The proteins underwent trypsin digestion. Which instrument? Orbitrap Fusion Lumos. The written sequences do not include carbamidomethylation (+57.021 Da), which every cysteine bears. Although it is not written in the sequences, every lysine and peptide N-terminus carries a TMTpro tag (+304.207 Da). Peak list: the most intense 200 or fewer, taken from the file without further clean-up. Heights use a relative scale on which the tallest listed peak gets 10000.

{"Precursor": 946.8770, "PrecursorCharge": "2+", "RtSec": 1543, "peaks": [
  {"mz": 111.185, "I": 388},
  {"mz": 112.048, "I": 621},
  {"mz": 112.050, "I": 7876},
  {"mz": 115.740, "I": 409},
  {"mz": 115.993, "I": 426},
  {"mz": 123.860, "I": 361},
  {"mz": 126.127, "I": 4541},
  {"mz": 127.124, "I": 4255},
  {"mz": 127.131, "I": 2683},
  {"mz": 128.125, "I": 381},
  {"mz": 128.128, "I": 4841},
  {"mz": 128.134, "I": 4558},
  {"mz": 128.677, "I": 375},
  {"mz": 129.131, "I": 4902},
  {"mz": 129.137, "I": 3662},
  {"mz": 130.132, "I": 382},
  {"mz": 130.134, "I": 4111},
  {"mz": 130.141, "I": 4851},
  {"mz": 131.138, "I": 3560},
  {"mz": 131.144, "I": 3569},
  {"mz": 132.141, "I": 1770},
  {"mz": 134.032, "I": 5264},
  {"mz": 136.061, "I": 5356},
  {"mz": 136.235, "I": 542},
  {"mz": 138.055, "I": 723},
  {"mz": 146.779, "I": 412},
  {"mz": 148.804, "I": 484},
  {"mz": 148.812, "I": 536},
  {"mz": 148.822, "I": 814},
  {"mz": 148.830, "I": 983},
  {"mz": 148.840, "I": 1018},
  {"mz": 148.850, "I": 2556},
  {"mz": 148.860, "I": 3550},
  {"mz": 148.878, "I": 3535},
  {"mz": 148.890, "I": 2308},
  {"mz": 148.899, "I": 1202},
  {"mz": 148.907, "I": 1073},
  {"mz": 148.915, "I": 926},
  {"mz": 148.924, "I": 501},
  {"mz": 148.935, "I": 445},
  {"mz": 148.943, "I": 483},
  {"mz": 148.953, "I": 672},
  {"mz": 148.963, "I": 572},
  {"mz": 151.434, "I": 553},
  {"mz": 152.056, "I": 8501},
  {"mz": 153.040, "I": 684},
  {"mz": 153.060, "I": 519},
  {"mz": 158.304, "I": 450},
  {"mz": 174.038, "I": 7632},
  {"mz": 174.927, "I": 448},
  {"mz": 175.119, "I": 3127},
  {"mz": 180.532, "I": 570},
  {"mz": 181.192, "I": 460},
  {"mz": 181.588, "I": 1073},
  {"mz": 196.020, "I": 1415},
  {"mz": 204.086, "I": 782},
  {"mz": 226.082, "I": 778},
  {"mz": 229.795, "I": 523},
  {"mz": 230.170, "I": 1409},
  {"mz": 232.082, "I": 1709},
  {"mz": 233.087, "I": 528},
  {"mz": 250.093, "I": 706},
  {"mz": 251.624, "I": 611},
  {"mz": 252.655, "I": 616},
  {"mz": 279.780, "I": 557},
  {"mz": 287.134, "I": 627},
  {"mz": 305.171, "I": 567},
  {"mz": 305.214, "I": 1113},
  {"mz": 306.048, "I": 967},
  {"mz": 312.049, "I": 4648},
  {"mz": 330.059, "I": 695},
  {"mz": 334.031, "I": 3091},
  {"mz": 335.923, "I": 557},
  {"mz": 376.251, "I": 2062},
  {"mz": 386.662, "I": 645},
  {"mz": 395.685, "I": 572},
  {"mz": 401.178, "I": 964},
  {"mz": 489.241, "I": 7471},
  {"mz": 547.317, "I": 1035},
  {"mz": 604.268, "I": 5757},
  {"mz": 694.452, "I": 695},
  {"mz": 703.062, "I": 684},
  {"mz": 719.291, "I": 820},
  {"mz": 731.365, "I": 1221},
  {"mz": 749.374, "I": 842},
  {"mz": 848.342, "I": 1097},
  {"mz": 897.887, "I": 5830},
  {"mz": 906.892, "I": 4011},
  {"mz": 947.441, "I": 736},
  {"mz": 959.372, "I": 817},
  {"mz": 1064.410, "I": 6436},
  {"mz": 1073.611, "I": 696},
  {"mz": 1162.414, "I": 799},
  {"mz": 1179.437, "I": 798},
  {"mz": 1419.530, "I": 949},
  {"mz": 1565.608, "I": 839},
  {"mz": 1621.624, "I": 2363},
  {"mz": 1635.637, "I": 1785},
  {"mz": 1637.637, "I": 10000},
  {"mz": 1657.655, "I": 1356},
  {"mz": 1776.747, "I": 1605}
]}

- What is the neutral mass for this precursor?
  1891.739 Da, where the mass equals 2 times (m/z − 1.00728).

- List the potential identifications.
  * AGNS[Phospho]DSEEDDANER: very strong

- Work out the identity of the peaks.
  y(1) = 175.119; y(4) = 489.241; y(5) = 604.268; y(6) = 719.291; y(7) = 848.342; y(9) = 1064.410; y(10) = 1179.437; b(1) = 376.251; b(3) = 547.317; y(2)-NH3 = 287.134; y(3)-NH3 = 401.178; y(8)-H2O = 959.372; y(10)-NH3 = 1162.414; y(13)-H3PO4 = 1419.530; b(5)-H3PO4 = 731.365; precursor-H3PO4++ = 897.887; whole tag = 305.214; reporter ion = 126.127; reporter ion = 127.124; reporter ion = 127.131; reporter ion = 128.125; reporter ion = 128.128; reporter ion = 128.134; reporter ion = 129.131; reporter ion = 129.137; reporter ion = 130.132; reporter ion = 130.134; reporter ion = 130.141; reporter ion = 131.138; reporter ion = 131.144; reporter ion = 132.141

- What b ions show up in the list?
  b1 and b3.

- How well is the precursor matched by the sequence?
  Against the calculated m/z of 946.8770, the error is 0.0 ppm.

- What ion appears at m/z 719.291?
  At m/z 719.291: y(6), corresponding to the last 6 residues (DDANER), charge 1+.

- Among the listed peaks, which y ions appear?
  y1, y4, y5, y6, y7, y9 and y10.